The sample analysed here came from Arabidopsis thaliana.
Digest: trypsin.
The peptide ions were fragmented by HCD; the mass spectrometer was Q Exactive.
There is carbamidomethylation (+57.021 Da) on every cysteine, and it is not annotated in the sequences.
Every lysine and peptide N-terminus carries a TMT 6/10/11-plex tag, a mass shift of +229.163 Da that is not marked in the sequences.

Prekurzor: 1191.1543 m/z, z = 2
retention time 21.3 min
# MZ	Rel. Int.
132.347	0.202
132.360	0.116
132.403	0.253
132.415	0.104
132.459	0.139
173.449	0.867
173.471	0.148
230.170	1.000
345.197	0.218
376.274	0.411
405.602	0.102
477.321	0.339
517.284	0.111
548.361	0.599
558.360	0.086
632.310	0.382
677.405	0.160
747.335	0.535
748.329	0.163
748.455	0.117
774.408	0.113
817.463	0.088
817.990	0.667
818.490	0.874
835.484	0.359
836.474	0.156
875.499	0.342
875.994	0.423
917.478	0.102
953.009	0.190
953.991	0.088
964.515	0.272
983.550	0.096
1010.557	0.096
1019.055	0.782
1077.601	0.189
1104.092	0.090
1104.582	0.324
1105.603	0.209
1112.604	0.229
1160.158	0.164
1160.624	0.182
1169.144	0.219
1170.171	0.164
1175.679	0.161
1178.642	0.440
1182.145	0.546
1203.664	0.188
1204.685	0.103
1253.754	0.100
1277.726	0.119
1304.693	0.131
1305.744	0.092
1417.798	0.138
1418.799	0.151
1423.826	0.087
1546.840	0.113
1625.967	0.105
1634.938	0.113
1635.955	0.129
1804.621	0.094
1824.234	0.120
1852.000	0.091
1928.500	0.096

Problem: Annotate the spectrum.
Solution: 230.170 = whole tag; 345.197 = b(1); 376.274 = y(1); 477.321 = y(2); 517.284 = b(3); 548.361 = y(3); 632.310 = b(4); 677.405 = y(4); 747.335 = b(5); 817.463 = y(6)-18; 817.990 = y(11)(2+); 818.490 = y(11)(2+)+i; 835.484 = y(6); 875.499 = y(12)(2+); 875.994 = y(12)(2+)+i; 917.478 = b(13)(2+); 953.009 = b(14)(2+); 964.515 = y(7); 983.550 = y(14)(2+); 1010.557 = y(15)-17(2+); 1019.055 = y(15)(2+); 1077.601 = y(8); 1104.582 = b(6); 1160.624 = y(9)-18; 1178.642 = y(9); 1182.145 = p-18(2+); 1203.664 = b(7); 1277.726 = y(10); 1304.693 = b(8); 1417.798 = b(9); 1418.799 = b(9)+i; 1546.840 = b(10)

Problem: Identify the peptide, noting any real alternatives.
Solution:
1. DATDDKVTIESAEATK, 0.99

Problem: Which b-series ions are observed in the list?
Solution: b1, b3, b4, b5, b6, b7, b8, b9, b10, b13 and b14.

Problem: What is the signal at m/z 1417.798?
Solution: The signal at m/z 1417.798 is annotated b(9): the first 9 residues (DATDDKVTI), charge 1+.

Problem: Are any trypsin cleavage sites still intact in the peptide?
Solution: Cleavage did not occur after K6; the total is 1.